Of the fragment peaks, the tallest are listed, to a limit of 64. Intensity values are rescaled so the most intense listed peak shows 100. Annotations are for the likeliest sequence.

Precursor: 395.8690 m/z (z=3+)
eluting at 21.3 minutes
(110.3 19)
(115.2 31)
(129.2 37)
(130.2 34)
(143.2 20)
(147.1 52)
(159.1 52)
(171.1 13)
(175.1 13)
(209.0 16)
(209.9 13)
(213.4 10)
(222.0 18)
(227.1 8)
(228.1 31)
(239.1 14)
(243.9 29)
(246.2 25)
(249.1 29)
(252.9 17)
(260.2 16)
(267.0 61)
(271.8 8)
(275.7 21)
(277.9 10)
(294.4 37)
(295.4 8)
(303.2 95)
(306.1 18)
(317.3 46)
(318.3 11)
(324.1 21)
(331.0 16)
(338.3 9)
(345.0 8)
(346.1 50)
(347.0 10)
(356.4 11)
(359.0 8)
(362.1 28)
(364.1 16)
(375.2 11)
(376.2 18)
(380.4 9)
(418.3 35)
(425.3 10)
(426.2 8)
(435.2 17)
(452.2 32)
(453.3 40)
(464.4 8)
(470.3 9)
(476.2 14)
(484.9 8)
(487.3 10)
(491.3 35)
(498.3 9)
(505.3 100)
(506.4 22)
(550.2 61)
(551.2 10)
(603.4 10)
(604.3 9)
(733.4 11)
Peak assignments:
y1	147.1
y2	260.2
y3	317.3
y4	418.3
y5	505.3
y7	733.4
b3	324.1
b4	453.3
b4 2+	227.1
b5 2+	275.7
a2	159.1
b8 2+ or b4-H2O	435.2
b5 or y10 2+	550.2
y5 13C	506.4
Candidates, best first:
1. SVHEPMSTGLK (confident, 99%)
Mods: none | Calculated mass: 1184.5860 Da | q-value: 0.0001 | Source protein: ATP synthase subunit alpha (atpA, A9W2R3) | Observed mass: 1184.585 Da

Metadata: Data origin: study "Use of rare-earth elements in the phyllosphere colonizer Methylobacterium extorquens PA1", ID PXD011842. Biological source: Methylorubrum extorquens PA1. The sample: strain: PA1; material: bacterial cells; setting: in planta (Arabidopsis thaliana phyllosphere). Peptides were produced with trypsin as the protease. Tandem mass spectra were obtained on Orbitrap Fusion by means of HCD fragmentation. MS2 resolution: low (0.5 m/z tolerance).